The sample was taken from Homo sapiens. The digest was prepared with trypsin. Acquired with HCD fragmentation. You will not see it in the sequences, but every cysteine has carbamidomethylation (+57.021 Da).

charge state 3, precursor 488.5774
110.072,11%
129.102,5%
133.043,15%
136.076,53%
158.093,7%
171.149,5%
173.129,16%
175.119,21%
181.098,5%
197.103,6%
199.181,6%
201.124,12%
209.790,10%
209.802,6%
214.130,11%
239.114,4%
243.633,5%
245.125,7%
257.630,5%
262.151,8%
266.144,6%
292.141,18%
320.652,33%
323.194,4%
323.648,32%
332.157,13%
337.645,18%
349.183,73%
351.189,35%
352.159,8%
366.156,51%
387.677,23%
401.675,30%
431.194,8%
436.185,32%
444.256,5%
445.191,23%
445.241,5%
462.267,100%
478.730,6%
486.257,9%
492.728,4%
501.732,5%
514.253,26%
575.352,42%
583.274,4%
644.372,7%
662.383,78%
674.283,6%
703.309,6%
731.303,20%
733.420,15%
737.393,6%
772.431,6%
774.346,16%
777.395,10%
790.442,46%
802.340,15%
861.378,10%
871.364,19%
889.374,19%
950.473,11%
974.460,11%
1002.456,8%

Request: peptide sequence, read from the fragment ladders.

The precursor ion (m/z 488.5774, charge 3+) has a neutral mass of 1462.710 Da.

We read the y series from the C-terminus, starting from water plus a proton (19.018):
y1 175.119: +156.101 = R
y2 262.151: +87.032 = S
y3 349.183: +87.032 = S
y4 462.267: +113.084 = L/I
y5 575.352: +113.085 = L/I
y6 662.383: +87.031 = S
y7 733.420: +71.037 = A
y8 790.442: +57.022 = G
y9 950.473: +160.031 = C(+57.02)
Last y ion to whole peptide (MH+): 513.24 = a stretch that the mass alone does not identify

We read the b series from the N-terminus, starting from a proton (1.007):
b2 214.130: +213.123 = possibly G + R, or N + V
b3 351.189: +137.059 = H
b4 514.253: +163.064 = Y
b5 674.283: +160.030 = C(+57.02)
b6 731.303: +57.020 = G
b7 802.340: +71.037 = A
b8 889.374: +87.034 = S
b9 1002.456: +113.082 = L/I

Partial sequence: <gap 213.123>HYCGASLLSSR. Mass does not tell L from I, so L stands for either.

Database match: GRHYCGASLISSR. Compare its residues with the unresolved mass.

213.123: GR, 213.123 by calculation
Whole peptide: calculated 1462.710 Da, measured 1462.710.

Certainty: high
Identified fragments: 110.072 -> imm. H, 133.043 -> imm. C(cam), 136.076 -> imm. Y, 158.093 -> y1-NH3+, 173.129 -> internal SL-CO, 175.119 -> y1+, 197.103 -> b2-NH3+, 201.124 -> internal SL, 214.130 -> b2+, 245.125 -> y2-NH3+, 257.630 -> b4++, 262.151 -> y2+, 323.194 -> a3+, 332.157 -> y3-NH3+, 337.645 -> b5++, 349.183 -> y3+, 351.189 -> b3+, 366.156 -> b6++, 401.675 -> b7++, 436.185 -> b8-H2O++, 444.256 -> y4-H2O+, 445.191 -> b8++, 445.241 -> y4-NH3+, 462.267 -> y4+, 486.257 -> a4+, 492.728 -> b9-H2O++, 501.732 -> b9++, 514.253 -> b4+, 575.352 -> y5+, 644.372 -> y6-H2O+, 662.383 -> y6+, 674.283 -> b5+, 703.309 -> a6+, 731.303 -> b6+, 733.420 -> y7+, 772.431 -> y8-H2O+, 774.346 -> a7+, 790.442 -> y8+, 802.340 -> b7+, 861.378 -> a8+, 871.364 -> b8-H2O+, 889.374 -> b8+, 950.473 -> y9+, 974.460 -> a9+, 1002.456 -> b9+